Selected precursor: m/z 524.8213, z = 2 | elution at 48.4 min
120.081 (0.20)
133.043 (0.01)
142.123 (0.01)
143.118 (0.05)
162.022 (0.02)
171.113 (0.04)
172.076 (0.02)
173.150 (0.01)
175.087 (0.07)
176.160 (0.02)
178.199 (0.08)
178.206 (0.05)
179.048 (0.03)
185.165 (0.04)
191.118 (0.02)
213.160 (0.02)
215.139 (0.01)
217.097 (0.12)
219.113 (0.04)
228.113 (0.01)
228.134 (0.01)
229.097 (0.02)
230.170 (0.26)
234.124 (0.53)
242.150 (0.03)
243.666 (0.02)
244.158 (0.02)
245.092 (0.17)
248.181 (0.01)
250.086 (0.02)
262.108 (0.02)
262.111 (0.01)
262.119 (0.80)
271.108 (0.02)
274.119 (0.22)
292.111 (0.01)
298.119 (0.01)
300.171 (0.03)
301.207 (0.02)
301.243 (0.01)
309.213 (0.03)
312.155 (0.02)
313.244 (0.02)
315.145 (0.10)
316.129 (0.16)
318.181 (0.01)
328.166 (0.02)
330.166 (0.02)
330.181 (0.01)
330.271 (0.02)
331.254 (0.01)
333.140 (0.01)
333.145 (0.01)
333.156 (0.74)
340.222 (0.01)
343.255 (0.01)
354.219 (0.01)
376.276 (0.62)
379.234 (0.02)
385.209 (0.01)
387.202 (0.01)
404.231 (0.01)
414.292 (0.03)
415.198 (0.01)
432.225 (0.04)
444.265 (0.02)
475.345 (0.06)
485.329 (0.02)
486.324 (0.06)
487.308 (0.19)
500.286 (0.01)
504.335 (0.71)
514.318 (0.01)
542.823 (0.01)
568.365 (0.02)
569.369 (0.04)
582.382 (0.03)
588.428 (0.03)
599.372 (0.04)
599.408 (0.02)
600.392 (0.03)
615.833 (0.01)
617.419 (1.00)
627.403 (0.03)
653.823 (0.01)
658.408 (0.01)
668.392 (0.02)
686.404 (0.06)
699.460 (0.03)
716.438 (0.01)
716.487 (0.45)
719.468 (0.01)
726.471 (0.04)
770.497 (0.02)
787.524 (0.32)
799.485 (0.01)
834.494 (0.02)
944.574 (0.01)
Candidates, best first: {"NFAVLQK[TMT6plex]": "98%"}
Mods: a TMT 6/10/11-plex tag on K7; Chemical formula: C46[13C]4H82N11[15N]O12; Precursor error: +0.1 ppm; Protein match: Clustered mitochondria protein homolog (Cluh, Q5SW19); Protein positions: 296-302; Neutral mass: 1047.628 Da; Stretches of unproven order: N1-F2
Peak labels: 120.081 Imm-F; 143.118 AV-CO internal; 171.113 AV internal; 185.165 VL-CO internal; 191.118 FA-CO internal; 213.160 VL internal; 219.113 FA internal; 230.170 cleaved tag; 234.124 a2; 242.150 LQ internal; 245.092 b2-NH3; 262.119 b2; 315.145 b3-H2O; 316.129 b3-NH3; 318.181 FAV internal; 333.156 b3; 376.276 y1; 404.231 a4; 415.198 b4-NH3; 432.225 b4; 486.324 y2-H2O; 487.308 y2-NH3; 504.335 y2; 599.408 y3-H2O; 600.392 y3-NH3; 617.419 y3; 699.460 y4-NH3; 716.487 y4; 770.497 y5-NH3; 787.524 y5

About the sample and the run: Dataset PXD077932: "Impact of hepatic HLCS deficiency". This one is from Mus musculus. Sample details: run type: fraction series; material: liver; genotype: Hlcs floxed; time: 24 h fasted; tmt mix: eGFP-injected control and iCre-injected Hlcs liver knockout; fraction: 3. Digestion enzyme: trypsin. Mass spectrometer: Orbitrap Fusion Lumos. Fragmentation method: HCD.